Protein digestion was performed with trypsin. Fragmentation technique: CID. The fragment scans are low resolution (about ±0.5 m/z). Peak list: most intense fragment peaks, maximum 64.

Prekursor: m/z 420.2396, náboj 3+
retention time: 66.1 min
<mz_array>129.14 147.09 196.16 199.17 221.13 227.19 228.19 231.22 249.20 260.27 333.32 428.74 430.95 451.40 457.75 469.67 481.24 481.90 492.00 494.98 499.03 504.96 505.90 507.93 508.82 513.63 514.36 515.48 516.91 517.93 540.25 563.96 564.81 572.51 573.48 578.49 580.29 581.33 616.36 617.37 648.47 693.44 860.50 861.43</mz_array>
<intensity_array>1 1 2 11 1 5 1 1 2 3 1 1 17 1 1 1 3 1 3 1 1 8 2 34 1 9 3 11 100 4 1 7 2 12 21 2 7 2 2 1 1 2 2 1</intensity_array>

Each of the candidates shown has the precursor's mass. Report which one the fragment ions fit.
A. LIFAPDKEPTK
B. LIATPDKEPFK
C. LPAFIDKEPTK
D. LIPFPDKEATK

Chosen: B (LIATPDKEPFK). b and y ions matched: 6 for A, 10 for B, 4 for C and 5 for D.

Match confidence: 99%
Assigned peaks: 199.17 -> a2, 227.19 -> b2, 430.95 -> y7²⁺, 481.24 -> y8²⁺, 507.93 -> y9-H2O²⁺, 516.91 -> y9²⁺, 573.48 -> y10²⁺, 860.50 -> y7, 861.43 -> y7+i